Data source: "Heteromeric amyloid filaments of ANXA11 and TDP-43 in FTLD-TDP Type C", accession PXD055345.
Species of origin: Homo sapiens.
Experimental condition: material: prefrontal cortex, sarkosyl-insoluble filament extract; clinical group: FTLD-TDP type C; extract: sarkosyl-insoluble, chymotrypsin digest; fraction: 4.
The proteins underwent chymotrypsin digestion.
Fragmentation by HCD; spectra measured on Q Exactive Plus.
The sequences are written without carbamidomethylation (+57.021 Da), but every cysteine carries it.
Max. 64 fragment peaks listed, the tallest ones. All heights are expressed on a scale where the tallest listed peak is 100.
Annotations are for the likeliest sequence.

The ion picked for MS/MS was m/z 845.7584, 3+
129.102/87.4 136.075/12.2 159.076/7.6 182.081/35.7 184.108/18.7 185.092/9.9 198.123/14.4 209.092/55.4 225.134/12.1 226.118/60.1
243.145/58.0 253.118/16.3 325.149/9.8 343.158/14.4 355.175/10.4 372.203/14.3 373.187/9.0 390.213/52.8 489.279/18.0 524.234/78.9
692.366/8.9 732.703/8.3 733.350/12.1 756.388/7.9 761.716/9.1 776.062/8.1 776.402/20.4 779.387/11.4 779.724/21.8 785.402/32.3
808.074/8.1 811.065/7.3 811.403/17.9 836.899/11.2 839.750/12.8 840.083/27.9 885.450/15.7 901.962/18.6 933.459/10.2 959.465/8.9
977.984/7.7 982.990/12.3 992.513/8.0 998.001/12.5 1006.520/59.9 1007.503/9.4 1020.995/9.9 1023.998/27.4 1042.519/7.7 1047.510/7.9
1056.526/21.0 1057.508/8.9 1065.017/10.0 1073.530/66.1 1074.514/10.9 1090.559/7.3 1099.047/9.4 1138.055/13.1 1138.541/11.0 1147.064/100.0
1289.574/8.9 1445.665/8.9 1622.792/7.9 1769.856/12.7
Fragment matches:
- 182.081: y1 +Y
- 253.118: y2 +A
- 524.234: y5 +PSS
- 901.962: y16(2+)
- 959.465: y17(2+) +D
- 1023.998: y18(2+) +E
- 1073.530: y19(2+) +V
- 1147.064: y20(2+) +F
- 243.145: b2 +NK
- 390.213: b3 +F
- 489.279: b4 +V
- 733.350: b6 +ED
- 692.366: b12(2+)
- 1006.520: b17(2+)
- 1065.017: y19-17(2+)
- 1138.055: y20-18(2+)
- 1138.541: y20-17(2+)
- 225.134: b2-18
- 226.118: b2-17
- 372.203: b3-18
- 373.187: b3-17
- 998.001: b17-17(2+)
- 839.750: parent-18(3+)
- 840.083: parent-17(3+)
- 159.076: SA internal
- 185.092: PS internal
- 343.158: PSSA internal
- 136.075: Y immonium
Proposed peptide: NKFVEDTKKGVHQKEGWPSSAY
Est. probability: 0.99
Modifications: none | Formula: C114H171N31O35 | Explained intensity: 59% | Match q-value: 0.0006 | Protein match: Carbonyl reductase [NADPH] 1 (CBR1, P16152) | Position in protein: 173-194 | Taxon: Homo sapiens | Precursor neutral mass: 2534.253 Da | Termini: one end was not made by the enzyme